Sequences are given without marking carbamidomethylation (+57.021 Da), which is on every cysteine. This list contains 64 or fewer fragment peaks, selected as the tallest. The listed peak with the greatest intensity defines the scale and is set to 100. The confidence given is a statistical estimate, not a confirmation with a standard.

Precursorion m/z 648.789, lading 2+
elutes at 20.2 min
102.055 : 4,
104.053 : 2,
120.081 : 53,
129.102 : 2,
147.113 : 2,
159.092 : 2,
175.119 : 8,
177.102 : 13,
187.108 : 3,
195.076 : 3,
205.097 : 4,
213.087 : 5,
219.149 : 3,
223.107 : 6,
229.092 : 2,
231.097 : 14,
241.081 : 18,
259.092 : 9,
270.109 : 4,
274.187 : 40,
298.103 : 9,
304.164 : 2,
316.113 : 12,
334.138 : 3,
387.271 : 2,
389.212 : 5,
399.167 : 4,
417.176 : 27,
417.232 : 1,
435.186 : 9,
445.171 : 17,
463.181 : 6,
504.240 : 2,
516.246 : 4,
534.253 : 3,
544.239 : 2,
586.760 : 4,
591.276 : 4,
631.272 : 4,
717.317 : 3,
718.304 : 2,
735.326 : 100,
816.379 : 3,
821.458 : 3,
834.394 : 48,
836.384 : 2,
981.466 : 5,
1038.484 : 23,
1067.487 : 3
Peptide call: EEGFVSGSDDVR 99%
Mods: none; Molecular formula: C53H81N15O23; Monoisotopic mass: 1295.5630 Da; Explained intensity: 83%; Backbone bonds with an ion: 9 of 11; Measured neutral mass: 1295.563 Da; Residues the ladder does not order: S6-G7
Annotation: 175.119 = y1 +R | 274.187 = y2 +V | 389.212 = y3 +D | 504.240 = y4 +D | 591.276 = y5 +S | 735.326 = y7 +SG | 834.394 = y8 +V | 981.466 = y9 +F | 1038.484 = y10 +G | 259.092 = b2 +EE | 316.113 = b3 +G | 463.181 = b4 +F | 717.317 = y7-H2O | 718.304 = y7-NH3 | 816.379 = y8-H2O | 241.081 = b2-H2O | 298.103 = b3-H2O | 445.171 = b4-H2O | 544.239 = b5-H2O | 631.272 = b6-H2O | 102.055 = a1 | 231.097 = a2 | 435.186 = a4 | 177.102 = internal GF-CO | 187.108 = internal VS | 205.097 = internal GF | 304.164 = internal GFV | 334.138 = internal EGF | 120.081 = imm(F)

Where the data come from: Sample details: material: salivary glands (mature females); extract: soluble protein, trypsin digest. Digest: trypsin. Acquired on Q Exactive Plus.